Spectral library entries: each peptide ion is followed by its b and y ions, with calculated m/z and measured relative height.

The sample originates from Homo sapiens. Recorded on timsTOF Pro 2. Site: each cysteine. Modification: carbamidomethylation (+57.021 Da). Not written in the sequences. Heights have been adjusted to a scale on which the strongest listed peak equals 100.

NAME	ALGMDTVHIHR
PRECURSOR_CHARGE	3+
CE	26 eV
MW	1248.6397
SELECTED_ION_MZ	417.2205
|Peak m/z|Intensity|annotation|
|-----|-----|-----|
|312.1779|94|y2|
|331.1983|49|y5(2+)|
|381.7221|96|y6(2+)|
|425.2619|66|y3|
|439.2356|82|y7(2+)|
|504.7558|94|y8(2+)|
|533.2665|100|y9(2+)|
|562.3209|87|y4|
|589.8086|83|y10(2+)|
|661.3893|69|y5|
|762.4370|97|y6|
|877.4639|42|y7|
|1065.5259|85|y9|

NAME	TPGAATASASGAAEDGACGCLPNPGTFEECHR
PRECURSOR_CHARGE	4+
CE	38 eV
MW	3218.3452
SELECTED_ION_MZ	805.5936
|Peak m/z|Intensity|annotation|
|-----|-----|-----|
|327.1663|34|b4|
|398.2034|40|b5|
|439.1847|30|y6(2+)|
|472.2085|34|y3|
|489.7085|17|y7(2+)|
|499.2511|25|b6|
|566.7457|56|y9(2+)|
|570.2882|15|b7|
|601.2511|19|y4|
|657.3203|31|b8|
|672.2935|100|y11(2+)|
|728.3574|51|b9|
|728.8355|70|y12(2+)|
|730.2937|21|y5|
|808.8508|36|y13(2+)|
|815.3894|31|b10|
|837.3616|48|y14(2+)|
|872.4108|27|b11|
|877.3621|34|y6|
|917.3769|59|y15(2+)|
|943.4479|23|b12|
|952.8954|32|y16(2+)|
|978.4098|40|y7|
|981.4062|39|y17(2+)|
|1014.4850|19|b13|
|1035.4313|66|y8|
|1038.9197|62|y18(2+)|
|1103.4409|62|y19(2+)|
|1132.4840|27|y9|
|1138.9595|29|y20(2+)|
|1143.5277|16|b14|
|1174.4780|26|y21(2+)|
|1202.9888|30|y22(2+)|
|1246.5049|37|y23(2+)|
|1246.5270|28|y10|
|1258.5546|20|b15|
|1315.5760|17|b16|
|1325.5394|25|y25(2+)|
|1343.5797|32|y11|
|1386.6132|16|b17|
|1456.6638|11|y12|
|1511.1296|3|y30(2+)|

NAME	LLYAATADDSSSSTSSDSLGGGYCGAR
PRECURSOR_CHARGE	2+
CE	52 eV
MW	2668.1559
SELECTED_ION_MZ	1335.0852
|Peak m/z|Intensity|annotation|
|-----|-----|-----|
|390.2387|100|b3|
|461.2758|98|b4|
|463.2082|97|y4|
|532.3130|72|b5|
|633.3607|75|b6|
|683.2930|86|y6|
|704.3978|65|b7|
|740.3145|60|y7|
|797.3359|43|y8|
|910.4200|22|y9|
|934.4517|60|b9|
|1199.5110|55|y12|
|1387.5907|47|y14|

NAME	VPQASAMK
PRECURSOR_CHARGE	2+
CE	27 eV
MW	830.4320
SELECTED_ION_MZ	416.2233
|Peak m/z|Intensity|annotation|
|-----|-----|-----|
|325.1870|2|b3|
|396.2242|1|b4|
|436.2224|6|y4|
|507.2596|7|y5|
|635.3181|100|y6|

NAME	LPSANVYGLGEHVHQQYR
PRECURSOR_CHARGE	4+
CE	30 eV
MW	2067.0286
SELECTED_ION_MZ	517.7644
|Peak m/z|Intensity|annotation|
|-----|-----|-----|
|483.2562|57|b5|
|484.2465|71|y7(2+)|
|548.7678|38|y8(2+)|
|577.2785|42|y9(2+)|
|582.3246|71|b6|
|594.2994|76|y4|
|633.8206|53|y10(2+)|
|662.3312|44|y11(2+)|
|731.3583|100|y5|
|743.8629|28|y12(2+)|
|802.4094|27|b8|
|830.4268|32|y6|
|915.4935|29|b9|
|929.4532|24|y16(2+)|
|967.4857|20|y7|

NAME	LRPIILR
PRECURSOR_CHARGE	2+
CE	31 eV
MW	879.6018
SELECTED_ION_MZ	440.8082
|Peak m/z|Intensity|annotation|
|-----|-----|-----|
|367.2452|51|b3|
|401.2871|86|y3|
|480.3293|79|b4|
|514.3712|76|y4|
|593.4133|62|b5|
|611.4239|100|y5|
|706.4974|69|b6|

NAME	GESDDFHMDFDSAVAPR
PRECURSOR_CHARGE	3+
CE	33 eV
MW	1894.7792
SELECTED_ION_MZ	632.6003
|Peak m/z|Intensity|annotation|
|-----|-----|-----|
|272.1717|64|y2|
|343.2088|66|y3|
|442.2773|68|y4|
|513.3143|100|y5|
|600.3464|67|y6|
|623.2877|77|y11(2+)|
|651.2256|31|b6|
|696.8219|64|y12(2+)|
|715.3734|39|y7|
|754.3354|32|y13(2+)|
|788.2845|89|b7|
|811.8488|66|y14(2+)|
|855.3649|89|y15(2+)|
|862.4418|64|y8|
|919.3251|50|b8|
|977.4687|49|y9|
|1034.3521|39|b9|
|1108.5092|21|y10|
|1181.4204|12|b10|
|1245.5681|47|y11|

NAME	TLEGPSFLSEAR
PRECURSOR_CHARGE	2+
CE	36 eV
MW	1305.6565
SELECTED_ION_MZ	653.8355
|Peak m/z|Intensity|annotation|
|-----|-----|-----|
|215.1390|30|b2|
|246.1561|19|y2|
|344.1816|69|b3|
|375.1987|24|y3|
|401.2031|27|b4|
|462.2307|56|y4|
|575.3148|34|y5|
|585.2878|47|b6|
|722.3832|63|y6|
|732.3563|15|b7|
|809.4152|29|y7|
|845.4404|20|b8|
|906.4680|72|y8|
|932.4724|16|b9|
|963.4894|100|y9|
|1061.5150|17|b10|
|1092.5320|62|y10|
|1205.6161|15|y11|

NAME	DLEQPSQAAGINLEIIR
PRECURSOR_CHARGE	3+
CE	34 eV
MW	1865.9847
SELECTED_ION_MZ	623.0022
|Peak m/z|Intensity|annotation|
|-----|-----|-----|
|288.2030|65|y2|
|358.1609|39|b3|
|401.2871|53|y3|
|486.2195|69|b4|
|530.3297|60|y4|
|642.8671|89|y12(2+)|
|643.4138|100|y5|
|691.3936|76|y13(2+)|
|755.4229|56|y14(2+)|
|757.4567|92|y6|
|798.3629|77|b7|
|869.4000|61|b8|
|870.5407|45|y7|
|927.5622|50|y8|
|940.4371|54|b9|
|997.4585|42|b10|
|998.5993|55|y9|
|1069.6365|62|y10|
|1110.5426|35|b11|
|1284.7271|30|y12|

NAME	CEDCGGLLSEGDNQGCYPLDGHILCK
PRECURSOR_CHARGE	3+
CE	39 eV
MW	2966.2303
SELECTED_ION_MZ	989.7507
|Peak m/z|Intensity|annotation|
|-----|-----|-----|
|405.1075|88|b3|
|420.2275|55|y3|
|526.7815|95|y9(2+)|
|533.3116|58|y4|
|565.1381|46|b4|
|608.3132|65|y10(2+)|
|622.1595|100|b5|
|792.2651|24|b7|
|905.3492|31|b8|
|923.9142|87|y16(2+)|
|992.3812|56|b9|
|1031.9515|52|y18(2+)|
|1052.5558|45|y9|
|1088.4935|67|y19(2+)|
|1121.4238|81|b10|
|1173.5463|79|y21(2+)|
|1202.0570|65|y22(2+)|
|1339.5858|80|y24(2+)|
|1535.5737|61|b14|